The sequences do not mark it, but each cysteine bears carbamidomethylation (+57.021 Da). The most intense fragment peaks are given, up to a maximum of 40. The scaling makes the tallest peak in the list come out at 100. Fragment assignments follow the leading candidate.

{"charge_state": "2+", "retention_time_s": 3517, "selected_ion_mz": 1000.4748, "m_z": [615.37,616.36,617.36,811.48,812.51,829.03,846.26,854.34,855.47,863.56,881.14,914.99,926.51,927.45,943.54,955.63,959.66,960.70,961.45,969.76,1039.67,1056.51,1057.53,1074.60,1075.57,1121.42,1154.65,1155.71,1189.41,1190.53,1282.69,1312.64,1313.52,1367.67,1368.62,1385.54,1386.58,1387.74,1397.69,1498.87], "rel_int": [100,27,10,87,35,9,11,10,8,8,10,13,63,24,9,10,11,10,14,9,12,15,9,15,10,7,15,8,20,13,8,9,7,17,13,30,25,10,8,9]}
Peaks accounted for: {"615.37": "y5", "811.48": "y7 +PV", "926.51": "y8 +D", "1039.67": "y9 +I", "1154.65": "y10 +D", "1282.69": "y11 +Q", "1397.69": "y12 +D", "1498.87": "y13 +T", "846.26": "b8", "961.45": "b9 +D", "1074.60": "b10 +I", "1189.41": "b11 +D", "1385.54": "b13 +PV", "1056.51": "b10-H2O", "1367.67": "b13-H2O", "616.36": "y5 M+1", "812.51": "y7 M+1", "927.45": "y8 M+1", "1057.53": "b10-H2O M+1", "1075.57": "b10 M+1", "1155.71": "y10 M+1", "1190.53": "b11 M+1", "1386.58": "b13 M+1"}
Suggested sequence: DGTLDTDQDIDPVPEITR [99%]
Modified residues: none | Calculated monoisotopic mass: 1998.9382 Da | Precursor error: -1.6 ppm | Bonds covered: 8 of 17 | From protein: Cell division cycle protein (TCDM_03233, V5B4G8) | Protein's organism: Trypanosoma cruzi

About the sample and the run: Material from Trypanosoma cruzi Dm28c was analysed. The sample: strain: Dm28c; treatment: pull-down bait TcSub2. The digest was prepared with trypsin. Acquisition was done on LTQ Orbitrap XL ETD. Fragments were measured at unit resolution, so match them within 0.5 m/z.